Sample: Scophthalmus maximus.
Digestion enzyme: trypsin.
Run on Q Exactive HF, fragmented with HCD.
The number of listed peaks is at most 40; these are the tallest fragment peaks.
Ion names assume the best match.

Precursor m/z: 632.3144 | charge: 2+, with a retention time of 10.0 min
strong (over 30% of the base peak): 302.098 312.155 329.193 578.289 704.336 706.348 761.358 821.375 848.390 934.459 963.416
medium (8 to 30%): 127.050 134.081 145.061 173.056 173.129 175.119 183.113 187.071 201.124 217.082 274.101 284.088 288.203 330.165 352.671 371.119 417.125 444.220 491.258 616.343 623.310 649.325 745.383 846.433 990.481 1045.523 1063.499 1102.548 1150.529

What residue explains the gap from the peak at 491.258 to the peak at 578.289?
Between the peaks lies a gap of 87.031, matching serine (S), for which the residue mass is 87.032.

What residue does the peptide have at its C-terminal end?
R = arginine.

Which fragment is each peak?
m/z 175.119: y1
m/z 491.258: y5
m/z 578.289: y6
m/z 649.325: y7
m/z 706.348: y8
m/z 821.375: y9
m/z 934.459: y10
m/z 1063.499: y11
m/z 1150.529: y12
m/z 201.124: b2
m/z 330.165: b3
m/z 183.113: b2-H2O
m/z 312.155: b3-H2O
m/z 173.129: a2
m/z 623.310: precursor-H2O²⁺

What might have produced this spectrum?
LSEIN[Deamidated]GASASSAR
Est. probability: 99%

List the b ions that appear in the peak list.
b2 and b3.

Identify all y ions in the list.
y1, y5, y6, y7, y8, y9, y10, y11 and y12.